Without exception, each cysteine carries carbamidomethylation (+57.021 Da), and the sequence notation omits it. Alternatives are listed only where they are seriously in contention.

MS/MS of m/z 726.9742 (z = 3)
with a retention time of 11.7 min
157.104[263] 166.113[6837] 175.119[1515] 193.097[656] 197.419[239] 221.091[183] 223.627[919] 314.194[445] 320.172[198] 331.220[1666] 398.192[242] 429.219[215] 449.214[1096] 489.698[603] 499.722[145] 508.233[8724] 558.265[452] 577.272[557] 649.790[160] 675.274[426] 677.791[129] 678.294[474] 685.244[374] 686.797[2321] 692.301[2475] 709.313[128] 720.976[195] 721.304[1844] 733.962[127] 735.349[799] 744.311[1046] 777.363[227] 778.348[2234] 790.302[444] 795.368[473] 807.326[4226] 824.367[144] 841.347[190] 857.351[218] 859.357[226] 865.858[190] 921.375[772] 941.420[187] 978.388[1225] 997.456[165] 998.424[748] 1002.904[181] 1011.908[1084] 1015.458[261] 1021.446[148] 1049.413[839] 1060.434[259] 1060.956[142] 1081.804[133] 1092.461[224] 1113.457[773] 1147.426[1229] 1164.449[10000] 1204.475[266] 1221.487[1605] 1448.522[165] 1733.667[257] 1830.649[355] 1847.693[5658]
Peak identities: y2++ 166.113; y1 175.119; int. GY-CO 193.097; int. GY 221.091; y3++ 223.627; y2-NH3 314.194; b2 320.172; y2 331.220; y6++ 398.192; y3-NH3 429.219; b3 449.214; b8++ 489.698; y8-NH3++ 499.722; y8++ 508.233; y4-NH3 558.265; b4 577.272; b5-NH3 675.274; y12-H2O++ 677.791; y12++ 686.797; b5 692.301; prec-H2O+++ 720.976; prec-NH3+++ 721.304; y13++ 744.311; y6-H2O 777.363; y6-NH3 778.348; b6-NH3 790.302; y6 795.368; b6 807.326; y15-NH3++ 857.351; y15++ 865.858; b7 921.375; y7-NH3 941.420; b8 978.388; y8-H2O 997.456; y8-NH3 998.424; b17++ 1002.904; y17++ 1011.908; y8 1015.458; b9 1049.413; y9-NH3 1113.457; b10-NH3 1147.426; b10 1164.449; b11 1221.487; b15 1733.667
Peptide candidates: {"RYEQDDNGADGYGYEDRR": 0.99}
Modified residues: none | Matched intensity: 85% | Bond coverage: 15 of 17 | Precursor neutral mass: 2177.901 Da | Order not shown by the fragments: G13-E15

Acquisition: Biological source: Sordaria macrospora. Digestion enzyme: trypsin.